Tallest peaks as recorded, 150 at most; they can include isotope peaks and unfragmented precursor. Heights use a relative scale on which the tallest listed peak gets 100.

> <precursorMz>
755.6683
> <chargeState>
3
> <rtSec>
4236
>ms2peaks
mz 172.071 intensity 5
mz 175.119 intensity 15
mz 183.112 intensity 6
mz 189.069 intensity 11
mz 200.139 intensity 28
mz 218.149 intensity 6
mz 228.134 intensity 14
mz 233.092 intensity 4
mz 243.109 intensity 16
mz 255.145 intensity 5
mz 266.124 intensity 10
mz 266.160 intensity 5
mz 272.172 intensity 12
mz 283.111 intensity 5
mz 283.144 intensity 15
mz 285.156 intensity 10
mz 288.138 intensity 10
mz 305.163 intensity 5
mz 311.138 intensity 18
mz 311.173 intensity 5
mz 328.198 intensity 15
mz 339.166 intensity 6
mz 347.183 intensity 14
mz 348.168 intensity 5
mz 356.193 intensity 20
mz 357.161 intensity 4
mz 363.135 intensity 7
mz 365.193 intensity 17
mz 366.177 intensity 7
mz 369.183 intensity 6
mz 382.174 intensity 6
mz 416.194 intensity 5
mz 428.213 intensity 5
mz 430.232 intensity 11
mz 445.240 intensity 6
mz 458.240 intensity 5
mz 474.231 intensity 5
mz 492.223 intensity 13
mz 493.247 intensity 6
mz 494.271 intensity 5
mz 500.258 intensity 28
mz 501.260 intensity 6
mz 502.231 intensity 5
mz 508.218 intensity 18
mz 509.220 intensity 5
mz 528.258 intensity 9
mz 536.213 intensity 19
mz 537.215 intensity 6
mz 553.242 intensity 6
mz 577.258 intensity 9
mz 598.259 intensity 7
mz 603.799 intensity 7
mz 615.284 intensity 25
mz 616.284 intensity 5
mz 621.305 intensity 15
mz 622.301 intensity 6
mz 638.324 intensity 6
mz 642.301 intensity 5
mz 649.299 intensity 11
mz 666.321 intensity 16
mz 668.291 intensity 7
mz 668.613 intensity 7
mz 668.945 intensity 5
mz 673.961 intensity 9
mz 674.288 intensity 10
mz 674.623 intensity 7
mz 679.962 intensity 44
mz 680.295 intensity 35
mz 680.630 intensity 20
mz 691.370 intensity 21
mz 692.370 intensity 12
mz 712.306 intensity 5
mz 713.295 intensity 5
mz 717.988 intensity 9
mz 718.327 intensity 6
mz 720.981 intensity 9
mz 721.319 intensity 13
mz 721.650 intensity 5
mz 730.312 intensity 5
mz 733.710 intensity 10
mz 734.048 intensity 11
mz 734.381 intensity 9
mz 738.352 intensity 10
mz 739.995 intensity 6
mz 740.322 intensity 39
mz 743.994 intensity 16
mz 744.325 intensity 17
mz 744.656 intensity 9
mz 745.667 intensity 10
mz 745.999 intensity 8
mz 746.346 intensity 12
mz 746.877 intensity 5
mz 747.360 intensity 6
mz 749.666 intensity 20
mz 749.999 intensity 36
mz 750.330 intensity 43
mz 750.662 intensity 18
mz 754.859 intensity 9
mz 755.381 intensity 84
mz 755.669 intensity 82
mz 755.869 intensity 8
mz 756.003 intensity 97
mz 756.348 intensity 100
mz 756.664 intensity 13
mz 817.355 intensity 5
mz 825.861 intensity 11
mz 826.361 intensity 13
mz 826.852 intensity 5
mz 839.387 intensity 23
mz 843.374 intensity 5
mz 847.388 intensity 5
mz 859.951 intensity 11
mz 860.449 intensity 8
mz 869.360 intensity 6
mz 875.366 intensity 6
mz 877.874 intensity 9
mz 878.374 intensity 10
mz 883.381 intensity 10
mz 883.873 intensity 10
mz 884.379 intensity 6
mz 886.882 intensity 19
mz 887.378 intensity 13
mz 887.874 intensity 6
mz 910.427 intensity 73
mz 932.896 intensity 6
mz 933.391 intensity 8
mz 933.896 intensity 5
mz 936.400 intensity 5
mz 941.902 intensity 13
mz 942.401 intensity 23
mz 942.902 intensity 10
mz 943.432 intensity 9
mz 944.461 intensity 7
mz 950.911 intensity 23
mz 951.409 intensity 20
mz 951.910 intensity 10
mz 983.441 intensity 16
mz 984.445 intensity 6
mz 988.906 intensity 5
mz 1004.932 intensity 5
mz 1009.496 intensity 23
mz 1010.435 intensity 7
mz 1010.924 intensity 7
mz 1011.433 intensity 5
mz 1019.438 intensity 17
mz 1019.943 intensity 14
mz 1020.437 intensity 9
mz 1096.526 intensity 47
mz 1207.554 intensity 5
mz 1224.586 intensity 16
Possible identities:
1. NLHQSNFSLSGAQIDDNNPR with a calcium ion in place of two protons (+37.947 Da) (unlocalised): tentative, 40%
2. none of these: tentative, 60%
Matched peaks: 175.119 = y1, 272.172 = y2, 500.258 = y4, 615.284 = y5, 886.882 = y16²⁺, 950.911 = y17²⁺, 1019.438 = y18²⁺, 679.962 = y18³⁺, 228.134 = b2, 365.193 = b3, 493.247 = b4, 825.861 = b15²⁺, 883.381 = b16²⁺, 255.145 = y2-NH3, 598.259 = y5-NH3, 877.874 = y16-H2O²⁺, 941.902 = y17-H2O²⁺, 942.401 = y17-NH3²⁺, 1010.435 = y18-H2O²⁺, 1010.924 = y18-NH3²⁺, 347.183 = b3-H2O, 348.168 = b3-NH3, 910.427 = b8-H2O, 817.355 = b15-NH3²⁺, 988.906 = b18-NH3²⁺, 200.139 = a2, 749.666 = prec-H2O³⁺, 749.999 = prec-NH3³⁺, 755.669 = prec³⁺, 501.260 = y4+i, 616.284 = y5+i, 680.295 = y18³⁺+i, 680.630 = y18³⁺+2i, 750.330 = prec-NH3³⁺+i, 750.662 = prec-NH3³⁺+2i, 756.003 = prec³⁺+i, 826.361 = b15²⁺+i, 878.374 = y16-H2O²⁺+i, 887.378 = y16²⁺+i, 887.874 = y16²⁺+2i, 942.902 = y17-NH3²⁺+i, 951.409 = y17²⁺+i, 951.910 = y17²⁺+2i, 1011.433 = y18-NH3²⁺+i, 1019.943 = y18²⁺+i, 1020.437 = y18²⁺+2i

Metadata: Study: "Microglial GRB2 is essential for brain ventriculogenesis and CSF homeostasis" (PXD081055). The origin of the sample is Mus musculus. Experimental condition: material: whole brain; genotype: microglia-specific Grb2 knockout (Cx3cr1-Cre Grb2 fl/fl); health: hydrocephalus. The protease here was trypsin. Spectra from Q Exactive Plus, fragmentation method HCD.